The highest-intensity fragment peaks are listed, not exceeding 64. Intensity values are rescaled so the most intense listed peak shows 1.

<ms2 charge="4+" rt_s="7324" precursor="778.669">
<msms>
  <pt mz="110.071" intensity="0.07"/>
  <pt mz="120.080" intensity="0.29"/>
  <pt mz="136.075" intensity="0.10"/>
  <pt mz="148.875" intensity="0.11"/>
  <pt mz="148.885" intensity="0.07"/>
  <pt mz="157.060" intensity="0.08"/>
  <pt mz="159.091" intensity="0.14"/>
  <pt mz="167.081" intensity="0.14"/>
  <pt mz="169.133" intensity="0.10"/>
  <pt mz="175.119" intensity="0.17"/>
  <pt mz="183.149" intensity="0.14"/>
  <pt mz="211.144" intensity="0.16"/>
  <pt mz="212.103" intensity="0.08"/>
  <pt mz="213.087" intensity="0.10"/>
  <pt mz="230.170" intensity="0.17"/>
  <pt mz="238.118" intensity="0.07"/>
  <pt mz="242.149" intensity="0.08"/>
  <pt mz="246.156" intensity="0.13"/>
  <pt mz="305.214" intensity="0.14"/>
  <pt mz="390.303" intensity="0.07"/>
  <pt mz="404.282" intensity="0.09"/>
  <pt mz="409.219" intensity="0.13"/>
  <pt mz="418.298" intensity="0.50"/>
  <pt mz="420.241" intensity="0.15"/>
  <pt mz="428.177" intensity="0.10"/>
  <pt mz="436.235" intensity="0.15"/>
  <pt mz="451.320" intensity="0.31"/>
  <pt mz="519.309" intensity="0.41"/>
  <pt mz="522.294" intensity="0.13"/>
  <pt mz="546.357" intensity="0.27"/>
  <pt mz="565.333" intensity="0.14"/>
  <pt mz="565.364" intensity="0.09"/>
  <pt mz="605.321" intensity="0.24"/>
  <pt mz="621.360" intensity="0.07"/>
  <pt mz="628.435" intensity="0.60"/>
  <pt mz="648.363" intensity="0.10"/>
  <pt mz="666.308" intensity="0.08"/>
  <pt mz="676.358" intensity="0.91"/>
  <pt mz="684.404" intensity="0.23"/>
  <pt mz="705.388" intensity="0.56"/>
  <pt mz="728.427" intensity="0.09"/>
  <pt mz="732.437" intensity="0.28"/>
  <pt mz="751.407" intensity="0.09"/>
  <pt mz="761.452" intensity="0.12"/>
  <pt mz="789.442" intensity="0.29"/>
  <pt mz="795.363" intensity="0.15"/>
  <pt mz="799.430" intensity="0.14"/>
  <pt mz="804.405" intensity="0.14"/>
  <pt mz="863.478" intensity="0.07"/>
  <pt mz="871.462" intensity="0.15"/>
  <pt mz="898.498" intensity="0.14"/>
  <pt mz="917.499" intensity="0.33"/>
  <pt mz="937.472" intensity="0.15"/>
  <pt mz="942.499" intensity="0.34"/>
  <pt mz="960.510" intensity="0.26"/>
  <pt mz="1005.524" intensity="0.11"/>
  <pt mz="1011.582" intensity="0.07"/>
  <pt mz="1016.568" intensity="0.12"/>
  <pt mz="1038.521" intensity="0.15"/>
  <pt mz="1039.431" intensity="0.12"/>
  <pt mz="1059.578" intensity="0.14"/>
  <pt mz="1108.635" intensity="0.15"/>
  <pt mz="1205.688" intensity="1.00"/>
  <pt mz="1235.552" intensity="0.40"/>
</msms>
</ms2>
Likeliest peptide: (tmtpro)-LPIPDSQVLTINPALPVEDAAEDYAR
Estimated confidence: fairly high, 90%
Not ruled out: nothing close
Modified residues: a TMTpro tag on the N-terminus
Theoretical neutral mass: 3110.6460 Da
Intensity explained: 20%
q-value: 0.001
Source protein: 6-phosphogluconolactonase (Pgls, Q9CQ60)
Residues: 103-128
Annotated peaks: 136.075 (Y immonium), 175.119 (y1+), 246.156 (y2+), 305.214 (cleaved tag), 390.303 (a1+), 409.219 (y3+), 418.298 (b1+), 628.435 (b3+), 666.308 (y12-NH3++), 795.363 (y7+), 1039.431 (y9+), 1235.552 (y11+)

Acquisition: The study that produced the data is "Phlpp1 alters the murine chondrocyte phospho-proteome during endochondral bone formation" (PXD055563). Sample source (organism): Mus musculus. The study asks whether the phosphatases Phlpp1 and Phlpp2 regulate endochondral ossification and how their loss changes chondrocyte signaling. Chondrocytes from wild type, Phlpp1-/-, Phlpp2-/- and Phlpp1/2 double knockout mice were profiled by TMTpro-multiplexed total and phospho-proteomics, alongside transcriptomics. Conditions of this sample: material: chondrocytes; extract: total protein (unenriched); fraction: 05. The protease used was trypsin. Instrument used: Orbitrap Fusion Lumos.